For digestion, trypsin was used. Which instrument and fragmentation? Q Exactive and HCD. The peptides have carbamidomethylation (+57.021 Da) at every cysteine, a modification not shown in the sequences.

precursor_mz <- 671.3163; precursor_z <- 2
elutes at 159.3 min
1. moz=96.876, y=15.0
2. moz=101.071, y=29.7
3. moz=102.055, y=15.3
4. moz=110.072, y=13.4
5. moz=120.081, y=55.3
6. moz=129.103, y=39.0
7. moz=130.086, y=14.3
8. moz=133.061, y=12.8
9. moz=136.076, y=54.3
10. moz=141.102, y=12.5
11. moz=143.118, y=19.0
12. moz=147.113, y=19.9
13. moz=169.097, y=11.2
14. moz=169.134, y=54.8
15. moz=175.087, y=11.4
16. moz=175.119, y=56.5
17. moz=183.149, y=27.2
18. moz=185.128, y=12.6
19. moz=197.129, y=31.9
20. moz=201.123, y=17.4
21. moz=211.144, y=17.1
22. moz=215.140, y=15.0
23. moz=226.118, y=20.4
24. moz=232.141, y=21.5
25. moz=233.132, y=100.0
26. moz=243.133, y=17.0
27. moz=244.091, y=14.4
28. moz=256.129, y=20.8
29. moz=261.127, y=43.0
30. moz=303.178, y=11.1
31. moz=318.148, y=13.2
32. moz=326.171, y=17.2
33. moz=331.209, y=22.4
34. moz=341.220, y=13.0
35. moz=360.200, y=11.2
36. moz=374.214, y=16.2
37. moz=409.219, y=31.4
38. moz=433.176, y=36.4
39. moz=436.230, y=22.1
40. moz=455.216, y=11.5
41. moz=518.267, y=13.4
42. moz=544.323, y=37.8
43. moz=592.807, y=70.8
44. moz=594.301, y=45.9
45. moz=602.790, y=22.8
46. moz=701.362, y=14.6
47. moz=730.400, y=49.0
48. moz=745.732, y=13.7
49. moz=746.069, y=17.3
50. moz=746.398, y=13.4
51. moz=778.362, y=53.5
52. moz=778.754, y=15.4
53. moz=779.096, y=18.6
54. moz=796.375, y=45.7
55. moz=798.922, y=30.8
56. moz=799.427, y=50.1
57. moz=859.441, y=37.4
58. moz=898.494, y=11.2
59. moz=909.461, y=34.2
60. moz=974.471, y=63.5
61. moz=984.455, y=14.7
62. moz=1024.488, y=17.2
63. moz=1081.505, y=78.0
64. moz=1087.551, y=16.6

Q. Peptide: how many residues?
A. A total of 11 residues.

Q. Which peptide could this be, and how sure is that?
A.
1. M(ox)LGDLW(ox)SFQGR	90%

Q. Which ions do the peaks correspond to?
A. 101.071 (imm. Q), 120.081 (imm. F), 175.119 (y1), 197.129 (b2-CH4SO), 232.141 (y2), 233.132 (a2), 261.127 (b2), 318.148 (b3), 360.200 (y3), 433.176 (b4), 594.301 (y5), 778.362 (y6-H2O), 796.375 (y6), 909.461 (y7), 1024.488 (y8), 1081.505 (y9)

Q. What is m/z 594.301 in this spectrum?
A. m/z 594.301 = y5; the last 5 residues (SFQGR), charge 1+.

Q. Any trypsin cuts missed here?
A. Missed sites: 0.